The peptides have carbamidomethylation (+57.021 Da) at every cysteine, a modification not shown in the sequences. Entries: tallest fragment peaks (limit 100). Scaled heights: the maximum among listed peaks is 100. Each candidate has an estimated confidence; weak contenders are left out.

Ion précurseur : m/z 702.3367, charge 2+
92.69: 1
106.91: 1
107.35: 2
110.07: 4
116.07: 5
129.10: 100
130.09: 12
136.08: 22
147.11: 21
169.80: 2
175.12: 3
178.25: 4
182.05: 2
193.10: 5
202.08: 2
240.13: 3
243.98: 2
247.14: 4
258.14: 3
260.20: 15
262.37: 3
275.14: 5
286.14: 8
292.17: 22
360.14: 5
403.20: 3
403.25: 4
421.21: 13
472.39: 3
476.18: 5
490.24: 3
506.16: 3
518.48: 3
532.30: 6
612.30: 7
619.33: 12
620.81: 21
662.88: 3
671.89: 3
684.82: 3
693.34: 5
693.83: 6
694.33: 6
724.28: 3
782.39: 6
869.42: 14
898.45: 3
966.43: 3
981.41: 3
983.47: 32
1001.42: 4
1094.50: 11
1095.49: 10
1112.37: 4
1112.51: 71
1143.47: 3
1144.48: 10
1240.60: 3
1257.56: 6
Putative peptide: YKENSYSEE[+14.0157]IK
Reliability: 0.90
Formula: C62H94N14O23
Precursor error: -2.0 ppm
Intensity explained: 83%
Bond coverage: 10 of 10
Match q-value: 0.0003
Precursor neutral mass: 1402.659 Da
Order not fixed by the main ion series: none
Fragment annotation: 129.10 [y1-H2O]; 130.09 [y1-NH3]; 136.08 [imm(Y)]; 147.11 [y1]; 202.08 [internal NS]; 240.13 [internal KE-H2O]; 258.14 [internal KE]; 260.20 [y2]; 275.14 [b2-NH3]; 292.17 [b2]; 360.14 [internal SEE[+14.0157]]; 403.20 [b3-H2O]; 403.25 [y3]; 421.21 [b3]; 532.30 [y4]; 612.30 [y10-NH3(2+)]; 619.33 [y5]; 620.81 [y10(2+)]; 693.83 [precursor-NH3(2+)]; 694.33 [precursor-NH3(2+)+i]; 782.39 [y6]; 869.42 [y7]; 983.47 [y8]; 1001.42 [b8]; 1094.50 [y9-H2O]; 1095.49 [y9-NH3]; 1112.51 [y9]; 1144.48 [b9]; 1240.60 [y10]; 1257.56 [b10]

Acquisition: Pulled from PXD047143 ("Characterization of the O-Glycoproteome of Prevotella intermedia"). Sample from Prevotella intermedia ATCC 25611 = DSM 20706. Experimental condition: strain: ATCC 25611. Digestion enzyme: trypsin. Spectrometer: Orbitrap Fusion Lumos.